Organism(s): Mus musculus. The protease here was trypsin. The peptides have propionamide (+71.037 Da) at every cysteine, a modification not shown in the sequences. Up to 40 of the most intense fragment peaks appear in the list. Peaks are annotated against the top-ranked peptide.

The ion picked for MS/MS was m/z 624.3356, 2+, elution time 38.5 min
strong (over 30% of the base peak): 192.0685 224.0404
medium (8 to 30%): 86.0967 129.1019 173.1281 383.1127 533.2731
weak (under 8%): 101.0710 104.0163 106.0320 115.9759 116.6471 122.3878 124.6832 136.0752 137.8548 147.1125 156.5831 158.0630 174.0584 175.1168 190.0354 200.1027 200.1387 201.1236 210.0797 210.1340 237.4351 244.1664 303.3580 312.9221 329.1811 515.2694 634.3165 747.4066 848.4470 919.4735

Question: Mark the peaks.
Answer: y1+ +K = 147.1125, y5+ = 533.2731, y6+ +T = 634.3165, y7+ +L = 747.4066, y8+ +T = 848.4470, y9+ +A = 919.4735, b2+ +SI = 201.1236, b3+ +Q = 329.1811, y1-H2O+ = 129.1019, y5-H2O+ = 515.2694, a2+ = 173.1281, immonium L/I = 86.0967, immonium Q = 101.0710

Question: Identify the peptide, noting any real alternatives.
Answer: SIQATLTPSAMK
Assignment confidence: firm, 99%

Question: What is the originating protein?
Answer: Mitogen-activated protein kinase 6 (Mapk6, Q61532), residues 691 to 702.

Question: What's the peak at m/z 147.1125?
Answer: Peak at m/z 147.1125, assigned y1+: the last residue (K), charge 1+.